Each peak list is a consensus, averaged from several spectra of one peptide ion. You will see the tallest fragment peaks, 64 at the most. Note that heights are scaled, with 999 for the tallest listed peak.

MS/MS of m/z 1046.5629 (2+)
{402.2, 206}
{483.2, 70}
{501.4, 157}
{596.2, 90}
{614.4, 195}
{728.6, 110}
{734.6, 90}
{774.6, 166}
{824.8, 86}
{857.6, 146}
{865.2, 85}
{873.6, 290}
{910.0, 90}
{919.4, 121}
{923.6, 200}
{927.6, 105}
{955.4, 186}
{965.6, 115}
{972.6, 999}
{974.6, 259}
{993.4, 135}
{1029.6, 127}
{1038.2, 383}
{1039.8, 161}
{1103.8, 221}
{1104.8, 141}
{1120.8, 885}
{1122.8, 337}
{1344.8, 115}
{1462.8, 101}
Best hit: THYVINEDPKANHIIVTK
Confidence: very high, 99%
Modified residues: none
Formula: C94H150N26O28
Monoisotopic mass: 2091.1113 Da
Share of listed intensity explained: 57%
Order not shown by the fragments: T1-H2, P9-A11, N12-I15, V16-K18
Labelled peaks:
402.2: b3
483.2: b4-H2O
501.4: b4
614.4: b5
728.6: b6
824.8: y7
857.6: b7
873.6: b15(2+)
927.6: y16(2+)
972.6: b8
1103.8: y10-NH3
1104.8: y10-NH3 isotope
1120.8: y10

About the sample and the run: Sample origin: Danio rerio. Note that fragmentation was by CID. Fragments were measured at unit resolution, so match them within 0.5 m/z.